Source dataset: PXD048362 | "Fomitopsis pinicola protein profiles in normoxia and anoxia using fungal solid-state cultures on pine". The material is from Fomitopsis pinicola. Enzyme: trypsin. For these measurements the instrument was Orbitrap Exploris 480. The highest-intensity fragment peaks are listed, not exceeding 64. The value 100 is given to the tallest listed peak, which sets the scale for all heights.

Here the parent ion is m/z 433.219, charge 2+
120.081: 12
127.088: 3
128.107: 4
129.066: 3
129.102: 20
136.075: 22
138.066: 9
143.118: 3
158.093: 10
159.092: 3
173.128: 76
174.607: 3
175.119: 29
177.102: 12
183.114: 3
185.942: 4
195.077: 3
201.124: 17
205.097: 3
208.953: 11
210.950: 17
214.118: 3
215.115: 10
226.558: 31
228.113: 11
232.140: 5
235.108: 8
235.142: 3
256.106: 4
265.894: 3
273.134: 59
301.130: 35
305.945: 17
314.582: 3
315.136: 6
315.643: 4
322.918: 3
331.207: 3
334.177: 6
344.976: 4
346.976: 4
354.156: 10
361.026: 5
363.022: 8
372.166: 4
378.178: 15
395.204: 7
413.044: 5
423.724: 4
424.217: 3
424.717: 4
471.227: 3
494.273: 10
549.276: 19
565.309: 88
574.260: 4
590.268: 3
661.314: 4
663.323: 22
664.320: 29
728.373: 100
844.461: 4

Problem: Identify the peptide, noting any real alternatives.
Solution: HYAVYGR (99%)

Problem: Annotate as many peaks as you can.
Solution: [(136.075, "Y immonium"), (158.093, "y1-NH3"), (175.119, "y1"), (215.115, "y2-NH3"), (232.140, "y2"), (235.108, "YA internal"), (273.134, "a2"), (301.130, "b2"), (334.177, "YAV internal"), (354.156, "b3-H2O"), (372.166, "b3"), (378.178, "y3-NH3"), (395.204, "y3"), (424.217, "parent-H2O^2"), (494.273, "y4"), (565.309, "y5"), (728.373, "y6")]

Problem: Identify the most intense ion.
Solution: The ion observed at m/z 728.373 is y6. It represents the last 6 residues (YAVYGR), charge 1+.